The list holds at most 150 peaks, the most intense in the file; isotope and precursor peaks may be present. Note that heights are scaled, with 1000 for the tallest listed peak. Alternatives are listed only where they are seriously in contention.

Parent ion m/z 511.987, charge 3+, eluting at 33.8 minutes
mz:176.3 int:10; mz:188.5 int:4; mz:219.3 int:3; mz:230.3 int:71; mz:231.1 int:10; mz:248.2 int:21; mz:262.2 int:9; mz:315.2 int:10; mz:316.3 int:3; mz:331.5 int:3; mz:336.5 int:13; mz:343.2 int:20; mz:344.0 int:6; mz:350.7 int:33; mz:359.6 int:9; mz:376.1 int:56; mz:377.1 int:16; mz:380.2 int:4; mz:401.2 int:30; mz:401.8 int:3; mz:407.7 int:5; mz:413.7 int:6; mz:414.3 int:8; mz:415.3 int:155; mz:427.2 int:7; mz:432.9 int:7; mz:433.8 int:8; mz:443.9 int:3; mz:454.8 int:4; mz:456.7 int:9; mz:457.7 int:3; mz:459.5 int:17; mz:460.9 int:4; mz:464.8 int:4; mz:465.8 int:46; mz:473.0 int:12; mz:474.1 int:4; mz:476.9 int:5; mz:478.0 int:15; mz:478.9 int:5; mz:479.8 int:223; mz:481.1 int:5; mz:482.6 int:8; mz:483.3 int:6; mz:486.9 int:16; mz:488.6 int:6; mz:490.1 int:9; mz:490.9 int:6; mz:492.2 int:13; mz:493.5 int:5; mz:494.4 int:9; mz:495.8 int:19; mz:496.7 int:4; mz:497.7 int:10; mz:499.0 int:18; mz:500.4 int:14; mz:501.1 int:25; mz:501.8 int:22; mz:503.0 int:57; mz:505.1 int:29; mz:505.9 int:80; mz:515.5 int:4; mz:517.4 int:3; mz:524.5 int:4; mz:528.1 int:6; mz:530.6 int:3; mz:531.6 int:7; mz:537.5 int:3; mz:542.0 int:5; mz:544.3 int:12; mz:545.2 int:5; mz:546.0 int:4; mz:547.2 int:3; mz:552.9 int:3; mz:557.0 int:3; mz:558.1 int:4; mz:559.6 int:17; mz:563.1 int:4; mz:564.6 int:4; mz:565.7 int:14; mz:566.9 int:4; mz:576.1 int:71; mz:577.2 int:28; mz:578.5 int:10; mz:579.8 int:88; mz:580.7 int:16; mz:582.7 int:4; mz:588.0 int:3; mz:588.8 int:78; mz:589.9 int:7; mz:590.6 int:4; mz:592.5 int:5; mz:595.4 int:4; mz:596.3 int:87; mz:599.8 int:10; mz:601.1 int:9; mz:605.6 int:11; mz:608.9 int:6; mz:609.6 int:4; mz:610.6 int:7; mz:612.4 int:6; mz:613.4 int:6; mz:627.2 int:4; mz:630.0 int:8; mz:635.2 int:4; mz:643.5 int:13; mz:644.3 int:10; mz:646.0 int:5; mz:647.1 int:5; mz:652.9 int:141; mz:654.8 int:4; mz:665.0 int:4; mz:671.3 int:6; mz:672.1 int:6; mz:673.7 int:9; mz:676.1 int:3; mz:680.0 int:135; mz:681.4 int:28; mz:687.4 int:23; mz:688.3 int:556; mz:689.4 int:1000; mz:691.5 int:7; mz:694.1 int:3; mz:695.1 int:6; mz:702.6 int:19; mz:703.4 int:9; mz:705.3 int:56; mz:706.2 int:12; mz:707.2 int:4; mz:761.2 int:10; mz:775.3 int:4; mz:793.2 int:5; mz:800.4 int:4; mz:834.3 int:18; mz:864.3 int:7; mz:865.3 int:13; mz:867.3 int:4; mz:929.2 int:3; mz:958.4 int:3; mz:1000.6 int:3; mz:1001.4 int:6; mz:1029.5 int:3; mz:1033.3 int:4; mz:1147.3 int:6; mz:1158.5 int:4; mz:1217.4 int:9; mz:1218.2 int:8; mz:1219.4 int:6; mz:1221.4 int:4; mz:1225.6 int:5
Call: (tmt)-LK(tmt)EEAEK(tmt) (65%); else (tmt)-LEK(tmt)EEAK(tmt) (30%)
The evidence is split between these peptides.
Neutral mass: 1532.939 Da
Annotation (first sequence): b2(2+) = 350.7, y1 = 376.1, y1 isotope = 377.1, b3(2+) = 415.3, b4(2+) = 479.8, y2 = 505.1, prec-18(3+) = 505.9, y3 = 576.1, y3 isotope = 577.2, b6(2+) = 579.8, y6(2+) = 596.3, y4-17 = 688.3, y4 = 705.3, y4 isotope = 706.2

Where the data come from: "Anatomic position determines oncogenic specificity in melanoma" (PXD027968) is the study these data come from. Material from Homo sapiens was analysed. enzyme=trypsin. The mass spectrometer used was Orbitrap Fusion Lumos, with CID as the fragmentation method. The fragment scans are low resolution (about ±0.5 m/z).